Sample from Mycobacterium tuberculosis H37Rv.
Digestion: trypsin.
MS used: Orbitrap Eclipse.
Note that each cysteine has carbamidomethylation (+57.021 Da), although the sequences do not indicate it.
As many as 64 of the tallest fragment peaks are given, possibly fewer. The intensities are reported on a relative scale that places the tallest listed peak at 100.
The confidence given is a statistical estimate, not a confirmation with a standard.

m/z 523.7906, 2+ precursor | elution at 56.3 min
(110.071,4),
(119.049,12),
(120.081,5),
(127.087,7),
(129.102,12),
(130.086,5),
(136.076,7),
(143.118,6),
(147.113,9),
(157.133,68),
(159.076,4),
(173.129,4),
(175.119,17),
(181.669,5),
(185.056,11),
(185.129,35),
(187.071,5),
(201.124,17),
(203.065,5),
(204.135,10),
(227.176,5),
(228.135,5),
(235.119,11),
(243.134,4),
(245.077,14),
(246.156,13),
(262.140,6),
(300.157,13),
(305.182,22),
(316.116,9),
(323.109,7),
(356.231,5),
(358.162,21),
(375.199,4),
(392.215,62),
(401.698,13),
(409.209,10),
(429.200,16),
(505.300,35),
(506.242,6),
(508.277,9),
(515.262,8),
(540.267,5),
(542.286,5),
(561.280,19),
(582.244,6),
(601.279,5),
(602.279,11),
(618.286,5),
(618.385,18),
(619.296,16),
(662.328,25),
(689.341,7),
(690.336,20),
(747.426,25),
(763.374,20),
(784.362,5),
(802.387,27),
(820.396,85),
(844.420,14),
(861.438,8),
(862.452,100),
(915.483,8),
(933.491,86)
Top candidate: IADELISTGK, probability 99%
Formula: C45H79N11O17; Monoisotopic mass: 1045.5655 Da; Mass error: +1.1 ppm; Share of listed intensity explained: 57%; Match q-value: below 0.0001; Observed mass: 1045.567 Da
Fragment matches:
(110.071,4) = ?,
(119.049,12) = ?,
(120.081,5) = ?,
(127.087,7) = ?,
(129.102,12) = y1-H2O,
(130.086,5) = y1-NH3,
(136.076,7) = ?,
(143.118,6) = ?,
(147.113,9) = y1,
(157.133,68) = a2,
(159.076,4) = internal-TG,
(173.129,4) = internal-IS-CO,
(175.119,17) = ?,
(181.669,5) = ?,
(185.056,11) = ?,
(185.129,35) = b2,
(187.071,5) = internal-AD,
(201.124,17) = internal-IS,
(203.065,5) = ?,
(204.135,10) = y2,
(227.176,5) = internal-LI,
(228.135,5) = ?,
(235.119,11) = ?,
(243.134,4) = internal-EL,
(245.077,14) = internal-DE,
(246.156,13) = ?,
(262.140,6) = ?,
(300.157,13) = b3,
(305.182,22) = y3,
(316.116,9) = internal-ADE,
(323.109,7) = ?,
(356.231,5) = ?,
(358.162,21) = internal-DEL,
(375.199,4) = ?,
(392.215,62) = y4,
(401.698,13) = ?,
(409.209,10) = ?,
(429.200,16) = b4,
(505.300,35) = y5,
(506.242,6) = ?,
(508.277,9) = ?,
(515.262,8) = ?,
(540.267,5) = ?,
(542.286,5) = b5,
(561.280,19) = ?,
(582.244,6) = ?,
(601.279,5) = ?,
(602.279,11) = ?,
(618.286,5) = ?,
(618.385,18) = y6,
(619.296,16) = ?,
(662.328,25) = ?,
(689.341,7) = ?,
(690.336,20) = ?,
(747.426,25) = y7,
(763.374,20) = ?,
(784.362,5) = ?,
(802.387,27) = ?,
(820.396,85) = ?,
(844.420,14) = ?,
(861.438,8) = ?,
(862.452,100) = y8,
(915.483,8) = y9-H2O,
(933.491,86) = y9
Probable second peptide in the scan: GGIGTTWEAR/2 at m/z 524.26, with 175.119 [y1], 228.135 [b3], 246.156 [y2], 375.199 [y3], 561.280 [y4], 662.328 [y5], 763.374 [y6], 820.396 [y7]